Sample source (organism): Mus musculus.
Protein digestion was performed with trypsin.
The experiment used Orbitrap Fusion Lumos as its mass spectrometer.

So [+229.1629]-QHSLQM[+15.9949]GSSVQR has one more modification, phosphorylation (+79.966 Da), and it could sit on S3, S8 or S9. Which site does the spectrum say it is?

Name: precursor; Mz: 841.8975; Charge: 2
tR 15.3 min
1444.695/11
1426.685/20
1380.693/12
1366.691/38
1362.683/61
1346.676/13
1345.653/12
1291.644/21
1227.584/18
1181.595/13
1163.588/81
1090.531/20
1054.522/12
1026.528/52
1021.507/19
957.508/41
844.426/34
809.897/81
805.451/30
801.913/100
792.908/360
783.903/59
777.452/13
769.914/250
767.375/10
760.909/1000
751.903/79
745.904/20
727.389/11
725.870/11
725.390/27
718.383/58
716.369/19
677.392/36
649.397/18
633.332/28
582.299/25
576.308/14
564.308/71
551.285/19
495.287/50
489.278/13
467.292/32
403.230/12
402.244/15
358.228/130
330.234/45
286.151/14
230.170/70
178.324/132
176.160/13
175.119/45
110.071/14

When tested against y5 at 576.308, y6 at 633.332 and y9 at 1021.507, the placement at S3 holds and the placement at S8 does not. S3 fits y5 at 576.308, y6 at 633.332 and y9 at 1021.507; the alternative, S9, fails to. S3 carries the modification: [+229.1629]-QHS[+79.9663]LQM[+15.9949]GSSVQR.

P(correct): 0.99
Fragment ions: imm(H) at 110.07, y1 at 175.12, intact tag at 230.17, y2-NH3 at 286.15, a1 at 330.23, b1 at 358.23, y3 at 402.24, a2 at 467.29, y4 at 489.28, b2 at 495.29, b3-H3PO4 at 564.31, y5 at 576.31, y6 at 633.33, b4-H3PO4 at 677.39, y7-CH4SO at 716.37, precursor-H3PO4++ at 792.91, b5-H3PO4 at 805.45, precursor-CH4SO++ at 809.90, y8-CH4SO at 844.43, y9-CH4SO at 957.51, y9 at 1021.51, y10-H3PO4 at 1090.53, y11-H3PO4 at 1227.58